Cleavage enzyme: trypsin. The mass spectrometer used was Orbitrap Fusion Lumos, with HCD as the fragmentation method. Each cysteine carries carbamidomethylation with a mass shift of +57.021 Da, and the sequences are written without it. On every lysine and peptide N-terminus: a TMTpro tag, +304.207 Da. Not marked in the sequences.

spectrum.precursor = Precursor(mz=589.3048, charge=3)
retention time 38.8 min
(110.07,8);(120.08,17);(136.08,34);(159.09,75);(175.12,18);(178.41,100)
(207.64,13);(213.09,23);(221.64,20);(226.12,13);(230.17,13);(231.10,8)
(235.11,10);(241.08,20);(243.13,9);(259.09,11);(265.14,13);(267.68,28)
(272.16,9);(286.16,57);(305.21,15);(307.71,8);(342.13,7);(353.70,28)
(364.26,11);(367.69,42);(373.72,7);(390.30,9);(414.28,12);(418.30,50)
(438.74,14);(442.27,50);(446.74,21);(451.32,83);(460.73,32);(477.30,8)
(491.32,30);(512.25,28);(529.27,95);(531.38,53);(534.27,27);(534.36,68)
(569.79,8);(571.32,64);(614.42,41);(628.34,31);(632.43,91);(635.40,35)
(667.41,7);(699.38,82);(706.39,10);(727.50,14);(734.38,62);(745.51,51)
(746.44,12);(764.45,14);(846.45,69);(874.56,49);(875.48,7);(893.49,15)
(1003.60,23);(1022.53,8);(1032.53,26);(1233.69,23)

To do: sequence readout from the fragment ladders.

The uncharged mass of the precursor at m/z 589.3048 (3+) is 1764.893 Da.

Here is the y series, read from the C-terminus and starting from water plus a proton (19.018):
y1 175.12: +156.10 = R
y 529.27: +354.15 = an unresolved gap
y 628.34: +99.07 = V
y 699.38: +71.04 = A
y 846.45: +147.07 = F
y 1032.53: +186.08 = W
End of the y ladder to MH+: 733.37 = an unresolved gap

The b series is read from the N-terminus and starts from a proton (1.007):
b1 442.27: +441.26 = H with the terminal +304.21
b2 571.32: +129.05 = E
b3 734.38: +163.06 = Y

Together the steps give HEYWFAV<gap 354.15>R, with each open stretch written as its mass.

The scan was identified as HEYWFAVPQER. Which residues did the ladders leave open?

- PQE: calculated 354.154, observed 354.15
Whole peptide: calculated 1764.891 Da, measured 1764.893.

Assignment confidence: firm, 99%
Fragment ions: 175.12 y1 +R, 529.27 y4 +PQE, 265.14 y4++, 628.34 y5 +V, 699.38 y6 +A, 846.45 y7 +F, 1032.53 y8 +W, 442.27 b1 +H, 221.64 b1++, 571.32 b2 +E, 286.16 b2++, 734.38 b3 +Y, 367.69 b3++, 460.73 b4++ +W, 534.27 b5++ +F, 569.79 b6++ +A, 512.25 y4-NH3, 414.28 a1, 706.39 a3, 226.12 internal-PQ, 110.07 immonium H, 120.08 immonium F, 136.08 immonium Y, 159.09 immonium W, 305.21 cleaved tag